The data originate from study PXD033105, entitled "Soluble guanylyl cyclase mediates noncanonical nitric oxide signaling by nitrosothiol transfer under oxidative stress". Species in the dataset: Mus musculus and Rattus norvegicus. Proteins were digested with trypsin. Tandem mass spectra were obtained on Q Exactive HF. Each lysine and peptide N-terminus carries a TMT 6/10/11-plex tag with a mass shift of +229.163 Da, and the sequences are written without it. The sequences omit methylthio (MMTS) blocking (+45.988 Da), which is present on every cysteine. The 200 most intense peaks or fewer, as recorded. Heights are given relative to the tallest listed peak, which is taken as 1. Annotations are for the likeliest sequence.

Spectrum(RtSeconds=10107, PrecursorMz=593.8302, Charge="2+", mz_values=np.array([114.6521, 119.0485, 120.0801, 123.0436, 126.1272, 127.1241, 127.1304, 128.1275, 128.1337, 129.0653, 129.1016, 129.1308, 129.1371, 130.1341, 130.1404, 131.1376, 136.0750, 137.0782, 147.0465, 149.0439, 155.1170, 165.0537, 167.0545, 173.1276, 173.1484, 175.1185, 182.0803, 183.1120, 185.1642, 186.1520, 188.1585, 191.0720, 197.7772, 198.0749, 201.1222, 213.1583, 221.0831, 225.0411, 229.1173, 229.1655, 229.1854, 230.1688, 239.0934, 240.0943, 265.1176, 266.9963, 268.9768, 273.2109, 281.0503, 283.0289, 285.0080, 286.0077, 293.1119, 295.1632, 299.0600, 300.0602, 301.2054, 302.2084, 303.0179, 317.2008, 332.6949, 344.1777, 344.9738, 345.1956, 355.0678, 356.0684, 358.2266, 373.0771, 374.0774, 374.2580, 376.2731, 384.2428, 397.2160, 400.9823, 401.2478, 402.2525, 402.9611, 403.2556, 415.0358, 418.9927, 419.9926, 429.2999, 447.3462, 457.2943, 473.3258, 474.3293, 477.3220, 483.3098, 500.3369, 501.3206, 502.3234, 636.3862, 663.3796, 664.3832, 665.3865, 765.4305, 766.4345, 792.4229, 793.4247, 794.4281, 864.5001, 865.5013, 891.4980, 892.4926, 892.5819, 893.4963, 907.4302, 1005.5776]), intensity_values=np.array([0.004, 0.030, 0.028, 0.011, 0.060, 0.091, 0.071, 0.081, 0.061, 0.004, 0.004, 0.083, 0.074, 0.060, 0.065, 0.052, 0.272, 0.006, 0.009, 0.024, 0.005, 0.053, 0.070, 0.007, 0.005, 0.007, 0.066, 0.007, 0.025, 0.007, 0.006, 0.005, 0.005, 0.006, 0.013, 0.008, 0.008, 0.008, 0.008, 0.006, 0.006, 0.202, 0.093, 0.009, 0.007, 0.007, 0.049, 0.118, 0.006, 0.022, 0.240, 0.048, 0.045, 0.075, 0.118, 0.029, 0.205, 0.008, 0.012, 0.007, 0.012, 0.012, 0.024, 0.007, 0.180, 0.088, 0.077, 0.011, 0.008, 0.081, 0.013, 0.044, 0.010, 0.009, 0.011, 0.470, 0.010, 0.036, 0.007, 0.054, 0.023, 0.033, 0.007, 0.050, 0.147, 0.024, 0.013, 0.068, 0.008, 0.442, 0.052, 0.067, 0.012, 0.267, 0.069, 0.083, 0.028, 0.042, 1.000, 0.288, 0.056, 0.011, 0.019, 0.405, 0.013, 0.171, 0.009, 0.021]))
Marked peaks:
y1: 182.08
y2: 295.16
b1: 301.21
b2: 402.25
b3: 501.32
b4: 664.38
b5: 793.42
b6: 892.49
b7: 1005.58
b2-18: 384.24
b3-18: 483.31
a1: 273.21
a2: 374.26
a3: 473.33
a4: 636.39
a5: 765.43
a6: 864.50
TV-28 internal: 173.13
TV-18 internal: 183.11
VI-28 internal: 185.16
TV internal: 201.12
VI internal: 213.16
EV internal: 229.12
YE-28 internal: 265.12
YE internal: 293.11
immonium Y: 136.08
whole tag: 230.17
reporter ion: 126.13
reporter ion: 127.12
reporter ion: 127.13
reporter ion: 128.13
reporter ion: 128.13
reporter ion: 129.13
reporter ion: 129.14
reporter ion: 130.13
reporter ion: 130.14
reporter ion: 131.14
immonium Y+i: 137.08
b1+i: 302.21
b2+i: 403.26
a3+i: 474.33
b3+i: 502.32
b4+i: 665.39
a5+i: 766.43
b5+i: 794.43
a6+i: 865.50
b6+i: 893.50
Hits: {"ATVYEVIY": "99%"}
Modified residues: only the fixed ones
Formula: C54[13C]4H88N9[15N]O16
Mass error: -2.2 ppm
Explained intensity: 77%
Bonds covered: 7 of 7
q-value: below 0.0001